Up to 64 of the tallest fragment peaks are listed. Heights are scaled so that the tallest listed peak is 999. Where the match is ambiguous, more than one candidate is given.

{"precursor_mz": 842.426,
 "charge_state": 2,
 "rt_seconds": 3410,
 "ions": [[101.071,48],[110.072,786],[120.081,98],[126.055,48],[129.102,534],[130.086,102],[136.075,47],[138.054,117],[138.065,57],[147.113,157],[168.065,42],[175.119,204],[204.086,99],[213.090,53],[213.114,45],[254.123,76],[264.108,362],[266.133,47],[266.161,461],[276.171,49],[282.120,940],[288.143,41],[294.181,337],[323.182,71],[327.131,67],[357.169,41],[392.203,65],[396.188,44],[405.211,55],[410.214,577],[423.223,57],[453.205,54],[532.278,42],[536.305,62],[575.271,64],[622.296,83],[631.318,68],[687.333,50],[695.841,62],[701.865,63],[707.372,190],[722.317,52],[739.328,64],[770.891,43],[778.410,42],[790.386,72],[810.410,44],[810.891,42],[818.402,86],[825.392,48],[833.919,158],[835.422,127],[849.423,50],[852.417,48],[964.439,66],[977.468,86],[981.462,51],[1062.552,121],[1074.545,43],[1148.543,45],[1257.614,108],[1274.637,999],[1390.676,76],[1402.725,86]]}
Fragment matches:
* 147.113 = y1 +K
* 294.181 = y2 +F
* 423.223 = y3 +E
* 536.305 = y4 +L
* 707.372 = y6 +GN
* 835.422 = y7 +Q
* 1062.552 = y9 +NI
* 1274.637 = y11 +PD
* 1402.725 = y12 +K
* 701.865 = y12++
* 282.120 = b3 +SGH
* 410.214 = b4 +K
* 622.296 = b6 +PD
* 849.423 = b8 +NI
* 977.468 = b9 +Q
* 1148.543 = b11 +GN
* 631.318 = b12++ +L
* 1390.676 = b13 +E
* 695.841 = b13++
* 129.102 = y1-H2O
* 130.086 = y1-NH3
* 276.171 = y2-H2O
* 405.211 = y3-H2O
* 818.402 = y7-NH3
* 1257.614 = y11-NH3
* 790.386 = y14-NH3++
* 264.108 = b3-H2O
* 392.203 = b4-H2O
* 687.333 = b13-NH3++
* 254.123 = a3
* 833.919 = prec-NH3++
* 266.161 = internal-HK
* 323.182 = internal-GHK
* 327.131 = internal-PDN
* 101.071 = Imm-Q
* 110.072 = Imm-H
* 120.081 = Imm-F
Ranked matches:
* SGHKPDNIQGNLEFK - confident
Mods: none; Formula: C73H114N22O24; Theoretical neutral mass: 1682.8376 Da; Share of listed intensity explained: 82%; Backbone bonds with an ion: 9 of 14; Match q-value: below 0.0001; Source protein: ATP-dependent translocase ABCB1 (Abcb1a, P21447); Location: 377-391; Species: Mus musculus; Order not shown by the fragments: S1-H3, P5-D6, N7-I8, G10-N11

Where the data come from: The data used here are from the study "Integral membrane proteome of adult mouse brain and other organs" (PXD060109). The biological source of the sample is Mus musculus. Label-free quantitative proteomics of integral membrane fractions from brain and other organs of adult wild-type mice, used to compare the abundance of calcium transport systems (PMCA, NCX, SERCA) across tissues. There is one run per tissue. The sample: genotype: wild type; material: intestine; extract: integral membrane fraction (carbonate-extracted); time: adult. The proteins had been digested by trypsin.